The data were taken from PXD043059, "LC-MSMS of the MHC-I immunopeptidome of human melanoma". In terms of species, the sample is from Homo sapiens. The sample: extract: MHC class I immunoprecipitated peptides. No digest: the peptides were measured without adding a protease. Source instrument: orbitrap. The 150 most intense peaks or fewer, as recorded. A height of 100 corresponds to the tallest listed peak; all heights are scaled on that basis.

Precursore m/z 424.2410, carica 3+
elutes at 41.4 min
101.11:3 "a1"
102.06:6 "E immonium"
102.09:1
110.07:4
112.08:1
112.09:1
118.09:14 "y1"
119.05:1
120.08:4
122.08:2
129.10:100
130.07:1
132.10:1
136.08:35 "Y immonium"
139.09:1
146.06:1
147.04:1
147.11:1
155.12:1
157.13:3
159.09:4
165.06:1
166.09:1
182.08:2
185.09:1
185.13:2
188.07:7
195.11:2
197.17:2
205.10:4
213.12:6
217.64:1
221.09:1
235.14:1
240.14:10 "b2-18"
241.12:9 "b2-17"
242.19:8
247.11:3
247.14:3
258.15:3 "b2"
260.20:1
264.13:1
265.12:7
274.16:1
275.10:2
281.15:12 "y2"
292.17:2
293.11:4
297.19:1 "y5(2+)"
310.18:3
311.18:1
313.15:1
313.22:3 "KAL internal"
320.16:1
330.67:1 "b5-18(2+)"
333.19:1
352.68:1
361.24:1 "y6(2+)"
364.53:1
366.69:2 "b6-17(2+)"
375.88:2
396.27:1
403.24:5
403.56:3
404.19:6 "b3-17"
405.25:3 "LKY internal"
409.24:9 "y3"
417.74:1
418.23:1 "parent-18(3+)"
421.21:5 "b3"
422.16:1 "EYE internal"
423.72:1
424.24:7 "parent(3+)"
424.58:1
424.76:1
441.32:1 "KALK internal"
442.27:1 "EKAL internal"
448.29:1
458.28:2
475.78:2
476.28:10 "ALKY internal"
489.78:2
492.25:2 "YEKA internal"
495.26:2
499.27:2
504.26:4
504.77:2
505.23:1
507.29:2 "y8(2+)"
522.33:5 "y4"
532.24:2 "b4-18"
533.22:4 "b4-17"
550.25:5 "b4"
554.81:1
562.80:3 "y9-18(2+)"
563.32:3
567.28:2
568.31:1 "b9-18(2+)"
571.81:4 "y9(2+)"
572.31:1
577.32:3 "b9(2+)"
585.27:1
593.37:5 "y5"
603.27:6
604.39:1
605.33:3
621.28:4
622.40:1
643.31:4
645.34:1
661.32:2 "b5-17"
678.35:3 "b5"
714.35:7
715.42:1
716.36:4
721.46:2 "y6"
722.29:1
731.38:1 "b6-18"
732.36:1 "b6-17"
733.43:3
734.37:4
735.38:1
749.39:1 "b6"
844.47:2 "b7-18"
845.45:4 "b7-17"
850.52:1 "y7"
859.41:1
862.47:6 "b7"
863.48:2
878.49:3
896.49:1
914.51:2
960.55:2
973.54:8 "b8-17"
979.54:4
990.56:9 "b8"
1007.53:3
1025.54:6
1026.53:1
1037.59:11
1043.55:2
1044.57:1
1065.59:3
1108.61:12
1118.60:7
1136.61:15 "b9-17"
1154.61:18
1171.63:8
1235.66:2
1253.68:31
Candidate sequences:
1. KEYEKALKYV: 0.99
PTMs: none
Chemical formula: C60H95N13O17
Monoisotopic mass: 1269.6969 Da
Bonds covered: 9 of 9
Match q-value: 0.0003
Protein: Mitochondrial fission 1 protein (FIS1, Q9Y3D6)
Organism: Homo sapiens
Residues the ladder does not order: none